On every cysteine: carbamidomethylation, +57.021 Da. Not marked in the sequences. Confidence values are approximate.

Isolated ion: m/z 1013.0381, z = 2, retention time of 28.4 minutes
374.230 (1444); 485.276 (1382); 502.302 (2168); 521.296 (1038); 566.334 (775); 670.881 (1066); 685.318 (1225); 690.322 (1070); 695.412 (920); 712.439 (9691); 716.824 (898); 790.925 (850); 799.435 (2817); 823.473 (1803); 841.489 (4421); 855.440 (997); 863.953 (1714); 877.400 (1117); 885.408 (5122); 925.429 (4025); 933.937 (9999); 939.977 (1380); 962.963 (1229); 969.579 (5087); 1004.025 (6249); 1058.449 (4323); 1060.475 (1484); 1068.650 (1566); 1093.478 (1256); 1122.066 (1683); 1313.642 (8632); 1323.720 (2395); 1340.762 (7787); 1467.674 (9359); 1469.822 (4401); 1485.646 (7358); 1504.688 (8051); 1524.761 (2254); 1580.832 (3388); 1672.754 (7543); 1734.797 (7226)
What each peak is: y4+ (502.302); y6+ +PI (712.439); y7+ +E (841.489); y8+ +K (969.579); y9+ +V (1068.650); y12+ +GNT (1340.762); y12++ (670.881); y13+ +E (1469.822); y14++ +Q (799.435); y15++ +E (863.953); b6+ (685.318); b12+ (1313.642); b17++ (939.977); y4-NH3+ (485.276); y6-NH3+ (695.412); y7-H2O+ (823.473); y12-NH3+ (1323.720); y14-NH3+ (1580.832); y14-NH3++ (790.925); y15-NH3++ (855.440); p-H2O++ (1004.025); int. PIQNI (566.334)
Peptide call: ANIEQEGNTVKEPIQNIK
Reliability: almost certain, 99%
PTMs: none; Calculated mass: 2024.0538 Da; Error: +3.9 ppm; Explained intensity: 48%; Backbone bonds with an ion: 10 of 17; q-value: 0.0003; Source protein: Lipoxygenase 2, chloroplastic (LOX2, P38418); Location: 57-74; Protein's organism: Arabidopsis thaliana; Observed mass: 2024.062 Da

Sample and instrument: The sample is from Arabidopsis thaliana. Recorded for this sample: strain: Col-0; time: 2.5 weeks growth; medium: soil, 16 hour photoperiod. Proteins were subjected to digestion with trypsin. Instrument used: Q Exactive.